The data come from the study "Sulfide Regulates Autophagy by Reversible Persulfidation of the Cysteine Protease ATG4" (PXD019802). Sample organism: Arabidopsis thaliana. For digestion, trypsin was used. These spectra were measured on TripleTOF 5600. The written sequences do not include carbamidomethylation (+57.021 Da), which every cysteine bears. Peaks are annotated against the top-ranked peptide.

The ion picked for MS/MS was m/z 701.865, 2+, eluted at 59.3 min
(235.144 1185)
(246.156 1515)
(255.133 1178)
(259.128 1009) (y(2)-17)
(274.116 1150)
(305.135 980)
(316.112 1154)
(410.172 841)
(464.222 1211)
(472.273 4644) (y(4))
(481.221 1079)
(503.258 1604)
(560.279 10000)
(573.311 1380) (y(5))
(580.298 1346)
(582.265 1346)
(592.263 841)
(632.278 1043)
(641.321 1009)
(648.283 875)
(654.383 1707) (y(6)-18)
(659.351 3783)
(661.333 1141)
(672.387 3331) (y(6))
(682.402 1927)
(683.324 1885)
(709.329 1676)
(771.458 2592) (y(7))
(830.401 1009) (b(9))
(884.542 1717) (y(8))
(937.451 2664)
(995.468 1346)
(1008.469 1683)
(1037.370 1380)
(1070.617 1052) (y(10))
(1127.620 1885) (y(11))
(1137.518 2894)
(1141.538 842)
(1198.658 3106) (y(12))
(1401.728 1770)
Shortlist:
* GM(+15.99)AGGEIVVTPVEK, 99%
Modified residues: oxidation on M2
Elemental formula: C60H103N15O21S
Calculated monoisotopic mass: 1401.7174 Da
Cleavages seen: 8 of 13
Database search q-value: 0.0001